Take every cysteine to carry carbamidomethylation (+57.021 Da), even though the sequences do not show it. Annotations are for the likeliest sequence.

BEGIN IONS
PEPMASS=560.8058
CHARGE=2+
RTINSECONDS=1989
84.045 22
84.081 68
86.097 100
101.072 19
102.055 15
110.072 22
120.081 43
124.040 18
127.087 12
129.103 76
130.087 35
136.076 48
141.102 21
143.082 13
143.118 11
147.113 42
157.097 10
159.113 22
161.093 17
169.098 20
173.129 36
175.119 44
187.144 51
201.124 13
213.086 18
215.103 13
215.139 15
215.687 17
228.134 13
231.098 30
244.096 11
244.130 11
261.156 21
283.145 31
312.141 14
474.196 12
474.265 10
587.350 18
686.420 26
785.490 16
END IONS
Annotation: 147.113 (y1 +K); 261.156 (y2 +N); 474.265 (y4 +NV); 587.350 (y5 +L); 686.420 (y6 +V); 785.490 (y7 +V); 129.103 (y1-18); 130.087 (y1-17); 244.130 (y2-17); 161.093 (a2); 84.081 (Imm-K-17); 86.097 (Imm-L/I)
Interpretation: TSM(ox)VVLNVNK
Probability: 0.99
Next best: n/a
Chemical formula: C47H85N13O16S; Monoisotopic mass: 1119.5958 Da; Explained intensity: 42%; Bond coverage: 6 of 9; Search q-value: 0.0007; Stretches of unproven order: T1-M3, N7-V8

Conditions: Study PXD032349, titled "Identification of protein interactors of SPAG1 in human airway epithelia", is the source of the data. Organism of origin: Homo sapiens. SPAG1 immunoprecipitates were run briefly into SDS-PAGE, reduced, alkylated and digested with trypsin in gel, then desalted on C18. They were analysed by nanoLC (C18, 120 min) on a Q Exactive HF with data-dependent top-15 HCD. Cleavage enzyme: trypsin. Mass spectrometer Q Exactive HF, fragmentation HCD.